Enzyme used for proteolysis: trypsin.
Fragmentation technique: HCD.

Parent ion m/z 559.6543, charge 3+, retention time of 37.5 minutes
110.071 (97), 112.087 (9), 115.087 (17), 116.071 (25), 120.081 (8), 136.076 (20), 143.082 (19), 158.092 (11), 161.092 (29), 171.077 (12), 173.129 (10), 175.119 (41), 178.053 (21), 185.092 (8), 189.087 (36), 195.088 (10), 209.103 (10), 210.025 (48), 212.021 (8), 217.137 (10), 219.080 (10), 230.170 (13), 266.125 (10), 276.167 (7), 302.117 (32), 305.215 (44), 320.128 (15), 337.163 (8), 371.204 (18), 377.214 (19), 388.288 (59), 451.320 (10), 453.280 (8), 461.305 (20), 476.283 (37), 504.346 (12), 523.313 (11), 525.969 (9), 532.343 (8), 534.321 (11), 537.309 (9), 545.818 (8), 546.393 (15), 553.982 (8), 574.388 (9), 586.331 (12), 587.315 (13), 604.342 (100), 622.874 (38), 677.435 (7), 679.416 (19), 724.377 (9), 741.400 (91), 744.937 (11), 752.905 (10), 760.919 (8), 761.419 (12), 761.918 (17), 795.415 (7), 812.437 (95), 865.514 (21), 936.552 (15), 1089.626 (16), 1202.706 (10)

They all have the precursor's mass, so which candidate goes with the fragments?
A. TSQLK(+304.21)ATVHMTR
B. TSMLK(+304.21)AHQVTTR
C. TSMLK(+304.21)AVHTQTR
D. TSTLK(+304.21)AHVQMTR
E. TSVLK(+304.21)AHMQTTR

Option B, TSMLK(+304.21)AHQVTTR.

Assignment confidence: almost certain
Matched peaks:
| m/z | ion |
|---|---|
| 175.119 | y1 |
| 276.167 | y2 |
| 377.214 | y3 |
| 476.283 | y4 |
| 604.342 | y5 |
| 741.400 | y6 |
| 371.204 | y6^2 |
| 812.437 | y7 |
| 622.874 | y8^2 |
| 679.416 | y9^2 |
| 453.280 | y9^3 |
| 744.937 | y10^2 |
| 525.969 | y11^3 |
| 189.087 | b2 |
| 320.128 | b3 |
| 865.514 | b5 |
| 936.552 | b6 |
| 537.309 | b7^2 |
| 158.092 | y1-NH3 |
| 586.331 | y5-H2O |
| 587.315 | y5-NH3 |
| 724.377 | y6-NH3 |
| 795.415 | y7-NH3 |
| 171.077 | b2-H2O |
| 302.117 | b3-H2O |
| 161.092 | a2 |
| 553.982 | prec-NH3^3 |
| 209.103 | AH internal |
| 219.080 | SM internal |
| 266.125 | HQ internal |
| 337.163 | AHQ internal |
| 504.346 | K(+304.21)A internal |
| 546.393 | LK(+304.21) internal |
| 677.435 | MLK(+304.21) internal |
| 110.071 | imm H |
| 112.087 | imm R-NH3 |
| 305.215 | whole tag |